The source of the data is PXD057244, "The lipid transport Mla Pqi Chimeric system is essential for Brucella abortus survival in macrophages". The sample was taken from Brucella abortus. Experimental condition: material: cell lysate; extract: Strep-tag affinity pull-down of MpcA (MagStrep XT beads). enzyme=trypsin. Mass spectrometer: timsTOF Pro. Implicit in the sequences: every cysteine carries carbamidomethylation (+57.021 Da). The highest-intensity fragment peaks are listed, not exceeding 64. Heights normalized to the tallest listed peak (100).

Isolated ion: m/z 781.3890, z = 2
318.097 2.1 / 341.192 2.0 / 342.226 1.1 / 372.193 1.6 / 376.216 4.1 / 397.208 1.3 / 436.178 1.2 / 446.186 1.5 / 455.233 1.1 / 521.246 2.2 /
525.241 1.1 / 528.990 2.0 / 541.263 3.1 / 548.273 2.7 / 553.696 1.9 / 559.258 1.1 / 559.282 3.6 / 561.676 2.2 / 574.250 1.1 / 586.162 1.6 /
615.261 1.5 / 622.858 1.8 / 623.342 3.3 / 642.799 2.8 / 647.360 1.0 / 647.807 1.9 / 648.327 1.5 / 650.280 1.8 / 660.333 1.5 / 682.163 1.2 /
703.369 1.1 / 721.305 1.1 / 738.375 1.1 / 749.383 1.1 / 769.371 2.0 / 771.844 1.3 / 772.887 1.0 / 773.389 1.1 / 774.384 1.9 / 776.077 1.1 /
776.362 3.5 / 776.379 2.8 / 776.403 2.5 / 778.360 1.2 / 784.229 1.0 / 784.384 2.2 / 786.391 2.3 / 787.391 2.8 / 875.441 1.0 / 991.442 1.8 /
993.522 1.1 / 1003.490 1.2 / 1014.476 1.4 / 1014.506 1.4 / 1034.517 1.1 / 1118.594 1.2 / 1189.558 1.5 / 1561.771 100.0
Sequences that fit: {"SDDKLQVEVGDTAGK": "99%"}
Monoisotopic mass: 1560.7631 Da; Explained intensity: 66%; Cleavages seen: 7 of 14; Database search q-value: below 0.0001; From protein: ABC transporter, periplasmic substrate-binding protein (BruAb2_0952, Q576V0); Taxon: Brucella abortus; Residues the ladder does not order: S1-D3, E8-V9, G10-D11, T12-K15
Annotated peaks: b(3) 318.097 | y(4) 376.216 | b(4) 446.186 | b(5)-H2O 541.263 | y(6) 548.273 | b(5) 559.282 | y(12)++ 622.858 | b(7)-NH3 769.371 | parent-NH3++ 772.887 | parent-NH3++ isotope 773.389 | y(8) 776.379 | b(7) 786.391 | y(9) 875.441 | y(10) 1003.490 | b(9) 1014.506 | parent 1561.771